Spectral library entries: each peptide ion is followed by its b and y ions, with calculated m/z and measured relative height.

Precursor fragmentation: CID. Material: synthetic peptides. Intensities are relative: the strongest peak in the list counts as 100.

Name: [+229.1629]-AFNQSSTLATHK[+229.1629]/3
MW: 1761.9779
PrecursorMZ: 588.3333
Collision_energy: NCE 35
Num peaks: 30
188.642 1 y1^2
257.171 40 y2^2
301.207 8 b1
307.695 24 y3^2
343.213 20 y4^2
376.276 100 y1
399.755 11 y5^2
448.276 15 b2
450.279 11 y6^2
493.795 8 y7^2
513.335 100 y2
537.311 14 y8^2
562.319 31 b3
601.341 7 y9^2
614.382 88 y3
658.362 16 y10^2
685.419 95 y4
690.377 22 b4
694.362 24 b11^2
731.896 16 y11^2
777.409 25 b5
798.503 20 y5
864.441 15 b6
899.551 6 y6
965.489 28 b7
986.583 2 y7
1073.615 2 y8
1078.573 19 b8
1149.610 13 b9
1250.658 11 b10

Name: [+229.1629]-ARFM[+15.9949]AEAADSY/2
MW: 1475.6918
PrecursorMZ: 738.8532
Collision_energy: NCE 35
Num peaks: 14
269.113 2 y2
457.308 2 b2
476.250 8 b6^2
511.768 5 b7^2
526.214 1 y5
547.287 9 b8^2
604.377 100 b3
648.316 30 b10^2
751.412 1 b4
822.449 1 b5
951.492 4 b6
1022.529 2 b7
1093.566 3 b8
1208.593 3 b9

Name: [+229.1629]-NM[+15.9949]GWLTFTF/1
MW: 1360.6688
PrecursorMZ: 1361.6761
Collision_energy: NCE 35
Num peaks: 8
491.249 4 b2
548.270 6 b3
734.349 31 b4
847.433 40 b5
948.481 44 b6
1018.470 1 y8
1095.549 71 b7
1196.597 100 b8

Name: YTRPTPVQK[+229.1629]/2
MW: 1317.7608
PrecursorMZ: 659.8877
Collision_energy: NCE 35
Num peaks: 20
265.118 3 b2
350.731 6 y4^2
358.690 6 b6^2
376.276 27 y1
401.255 1 y5^2
408.224 2 b7^2
421.219 39 b3
449.782 4 y6^2
472.253 2 b8^2
504.334 20 y2
518.272 3 b4
527.832 12 y7^2
578.356 3 y8^2
603.403 11 y3
619.320 9 b5
700.456 45 y4
801.503 4 y5
815.441 3 b7
898.556 100 y6
943.500 13 b8

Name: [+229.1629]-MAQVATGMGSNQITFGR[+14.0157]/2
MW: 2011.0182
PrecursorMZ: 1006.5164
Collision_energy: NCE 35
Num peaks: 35
361.211 24 b1
393.224 3 y3
432.248 25 b2
468.749 1 y8^2
494.272 11 y4
560.306 89 b3
607.356 7 y5
641.814 5 y12^2
659.375 69 b4
677.333 2 y13^2
726.867 7 y14^2
730.412 58 b5
735.415 5 y6
826.415 3 y16^2
831.460 42 b6
849.458 9 y7
888.481 27 b7
936.490 12 y8
993.511 27 y9
1019.522 26 b8
1076.543 17 b9
1124.552 22 y10
1163.575 10 b10
1181.573 66 y11
1277.618 8 b11
1282.621 61 y12
1353.658 100 y13
1405.677 16 b12
1452.726 41 y14
1518.761 19 b13
1580.785 19 y15
1619.808 7 b14
1651.822 28 y16
1766.877 4 b15
1823.898 13 b16

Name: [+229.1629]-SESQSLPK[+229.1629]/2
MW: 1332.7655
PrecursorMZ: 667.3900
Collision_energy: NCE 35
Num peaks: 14
317.202 7 b1
376.276 9 y1
446.245 18 b2
473.328 100 y2
533.277 9 b3
586.413 9 y3
661.335 8 b4
673.445 7 y4
748.367 23 b5
801.503 5 y5
861.452 46 b6
888.535 16 y6
958.504 2 b7
1017.578 5 y7

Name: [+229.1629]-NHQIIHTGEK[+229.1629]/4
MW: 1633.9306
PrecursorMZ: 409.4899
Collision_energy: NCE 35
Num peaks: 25
241.140 6 b2^2
281.674 6 y3^2
305.169 9 b3^2
324.857 4 b6^3
332.197 10 y4^2
342.876 3 y7^3
344.213 4 b1
358.540 3 b7^3
361.711 4 b4^2
376.276 11 y1
377.547 6 b8^3
385.563 7 y8^3
400.727 100 y5^2
418.253 2 b5^2
420.561 4 b9^3
431.249 1 y9^3
457.269 6 y6^2
481.272 13 b2
486.782 6 b6^2
505.318 12 y2
513.811 8 y7^2
562.340 7 y3
577.840 6 y8^2
663.387 2 y4
835.499 1 b5

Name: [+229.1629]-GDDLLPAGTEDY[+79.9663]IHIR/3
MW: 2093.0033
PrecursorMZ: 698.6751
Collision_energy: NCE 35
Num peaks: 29
288.203 3 y2
402.219 1 b2
425.262 6 y3
448.705 1 y6^2
513.226 7 y7^2
517.246 8 b3
538.346 6 y4
563.750 5 y8^2
592.261 8 y9^2
627.779 5 y10^2
630.330 19 b4
676.306 100 y11^2
732.848 3 y12^2
743.414 97 b5
781.376 4 y5
789.390 2 y13^2
896.403 15 y6
903.911 6 b14^2
904.417 7 y15^2
911.504 10 b7
960.453 8 b15^2
968.525 9 b8
1025.445 3 y7
1069.573 1 b9
1126.493 5 y8
1183.514 5 y9
1198.615 1 b10
1254.551 2 y10
1351.604 5 y11